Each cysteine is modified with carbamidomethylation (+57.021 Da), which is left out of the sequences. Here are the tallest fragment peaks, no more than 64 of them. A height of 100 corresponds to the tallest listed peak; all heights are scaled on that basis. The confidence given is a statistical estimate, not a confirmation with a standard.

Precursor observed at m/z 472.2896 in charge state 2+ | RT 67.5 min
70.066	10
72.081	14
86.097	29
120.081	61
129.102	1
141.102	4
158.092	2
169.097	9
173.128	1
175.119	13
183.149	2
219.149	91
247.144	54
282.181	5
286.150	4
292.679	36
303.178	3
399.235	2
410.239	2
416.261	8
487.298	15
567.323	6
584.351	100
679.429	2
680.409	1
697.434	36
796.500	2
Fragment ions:
175.12 → y1 +R
303.18 → y2 +Q
416.26 → y3 +L
487.30 → y4 +A
584.35 → y5 +P
292.68 → y5 2+
697.43 → y6 +L
796.50 → y7 +V
247.14 → b2 +FV
158.09 → y1-NH3
286.15 → y2-NH3
399.24 → y3-NH3
567.32 → y5-NH3
680.41 → y6-NH3
219.15 → a2
141.10 → internal PA-CO
169.10 → internal PA
282.18 → internal LPA
410.24 → internal PALQ
70.07 → imm(P)
72.08 → imm(V)
86.10 → imm(L/I)
120.08 → imm(F)
Peptide call: FVLPALQR
Confidence: 99%
Next best: none in contention
Elemental formula: C45H74N12O10
Calculated mass: 942.5651 Da
Error: -0.5 ppm
Matched intensity: 99%
Backbone bonds with an ion: 7 of 7
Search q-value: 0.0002
Observed mass: 942.565 Da
Stretches of unproven order: none

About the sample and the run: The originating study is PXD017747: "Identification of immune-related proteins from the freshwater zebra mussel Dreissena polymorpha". Organism(s): Dreissena polymorpha. Proteins were proteolysed with trypsin. Which instrument? Q Exactive HF.